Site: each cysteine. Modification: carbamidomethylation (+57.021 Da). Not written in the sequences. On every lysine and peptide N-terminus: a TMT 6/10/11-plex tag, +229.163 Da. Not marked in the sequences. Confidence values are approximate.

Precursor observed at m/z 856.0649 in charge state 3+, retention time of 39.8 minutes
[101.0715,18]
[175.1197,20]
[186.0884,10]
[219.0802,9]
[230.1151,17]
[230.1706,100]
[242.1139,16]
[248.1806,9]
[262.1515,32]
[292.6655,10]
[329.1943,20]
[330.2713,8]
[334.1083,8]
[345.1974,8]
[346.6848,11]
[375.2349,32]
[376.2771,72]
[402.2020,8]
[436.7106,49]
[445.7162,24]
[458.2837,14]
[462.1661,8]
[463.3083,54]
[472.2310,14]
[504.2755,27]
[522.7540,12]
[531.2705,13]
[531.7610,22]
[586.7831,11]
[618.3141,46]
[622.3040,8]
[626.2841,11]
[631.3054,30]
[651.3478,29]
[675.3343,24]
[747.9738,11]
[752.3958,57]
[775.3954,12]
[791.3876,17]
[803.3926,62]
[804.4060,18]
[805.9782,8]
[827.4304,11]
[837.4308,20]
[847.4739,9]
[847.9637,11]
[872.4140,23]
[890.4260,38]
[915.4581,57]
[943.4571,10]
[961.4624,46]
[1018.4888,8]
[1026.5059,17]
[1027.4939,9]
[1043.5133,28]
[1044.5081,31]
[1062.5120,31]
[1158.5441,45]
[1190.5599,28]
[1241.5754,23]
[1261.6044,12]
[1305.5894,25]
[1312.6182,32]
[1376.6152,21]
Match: DLCGQSATQAM(ox)DQYTFELSR 0.99
Chemical formula: C104[13C]4H169N28[15N]O39S2; Backbone bonds with an ion: 19 of 19; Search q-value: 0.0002; Source protein: Vitamin D-binding protein (Gc, P04276); Position in protein: 333-352; Measured neutral mass: 2565.173 Da
Ions assigned:
101.0715,immonium Q
175.1197,y1
186.0884,int(GQ)
219.0802,int(AM(ox))
230.1151,int(TQ)
230.1706,cleaved tag
262.1515,y2
334.1083,int(AM(ox)D)
345.1974,b1
375.2349,y3
458.2837,b2
462.1661,int(QAM(ox)D)
504.2755,y4
618.3141,b3
651.3478,y5
675.3343,b4
752.3958,y6
775.3954,a5
803.3926,b5
872.4140,b6-H2O
890.4260,b6
915.4581,y7
943.4571,b7-H2O
961.4624,b7
1043.5133,y8
1044.5081,b8-H2O
1062.5120,b8
1158.5441,y9
1190.5599,b9
1241.5754,y10-CH4SO
1261.6044,b10
1305.5894,y10
1312.6182,y11-CH4SO
1376.6152,y11

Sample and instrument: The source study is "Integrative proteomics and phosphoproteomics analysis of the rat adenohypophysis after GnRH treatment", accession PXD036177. Taxonomy: Rattus norvegicus. The digest was prepared with trypsin. Acquisition: HCD on Q Exactive HF.